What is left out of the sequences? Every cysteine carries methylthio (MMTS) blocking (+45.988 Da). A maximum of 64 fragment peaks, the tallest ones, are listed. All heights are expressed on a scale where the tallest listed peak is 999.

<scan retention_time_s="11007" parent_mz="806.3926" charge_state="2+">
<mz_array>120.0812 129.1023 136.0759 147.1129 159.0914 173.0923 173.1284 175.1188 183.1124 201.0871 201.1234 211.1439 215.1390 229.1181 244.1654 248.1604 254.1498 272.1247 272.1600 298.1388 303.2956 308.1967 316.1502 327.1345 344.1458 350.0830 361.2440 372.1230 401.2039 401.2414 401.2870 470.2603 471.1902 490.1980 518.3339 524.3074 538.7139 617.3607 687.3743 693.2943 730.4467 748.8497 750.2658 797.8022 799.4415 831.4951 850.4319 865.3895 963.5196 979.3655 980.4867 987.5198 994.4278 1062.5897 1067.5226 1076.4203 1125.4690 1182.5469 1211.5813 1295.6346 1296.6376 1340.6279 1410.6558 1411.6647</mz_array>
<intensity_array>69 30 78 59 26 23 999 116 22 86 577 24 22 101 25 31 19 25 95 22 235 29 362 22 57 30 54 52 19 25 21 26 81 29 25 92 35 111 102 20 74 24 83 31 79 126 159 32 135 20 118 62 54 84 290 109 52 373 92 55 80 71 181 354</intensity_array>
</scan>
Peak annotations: y1-18 = 129.1023; immonium Y = 136.0759; y1 = 147.1129; int AE-28 = 173.0923; a2 = 173.1284; b2-18 = 183.1124; int AE = 201.0871; b2 = 201.1234; int LT = 215.1390; a3 = 244.1654; y2 = 248.1604; b3-18 = 254.1498; b3 = 272.1600; int YY = 327.1345; int AEC = 350.0830; y3 = 361.2440; b4 = 401.2039; int YYY = 490.1980; y4 = 524.3074; y5 = 687.3743; y6 = 850.4319; y7 = 963.5196; y8 = 1062.5897; y9 = 1211.5813; y10 = 1340.6279; y11 = 1411.6647
Suggested sequence: TVAECVLYYYLTK
Conf.: firm
Alternative assignments: none close
Elemental formula: C75H114N14O21S2
Theoretical neutral mass: 1610.7724 Da
Backbone bonds with an ion: 11 of 12
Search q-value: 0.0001
Protein match: Nuclear receptor corepressor 2 (Ncor2, Q9WU42)
Residues: 462-474
Species: Mus musculus
Observed mass: 1610.771 Da
Order not shown by the fragments: T1-V2

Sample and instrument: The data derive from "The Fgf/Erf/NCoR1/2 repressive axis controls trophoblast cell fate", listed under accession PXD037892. Sample species: Mus musculus. Conditions of this sample: strain: TSGFP trophoblast stem cell line; material: trophoblast stem cells; genotype: Tbl1x-3xFlag overexpression; treatment: PD0325901; dose: 3 µM; extract: anti-FLAG co-immunoprecipitation of nuclear extract, on-bead digest; method: Q Exactive HF. Proteolytic enzyme: trypsin. Fragmentation technique: HCD.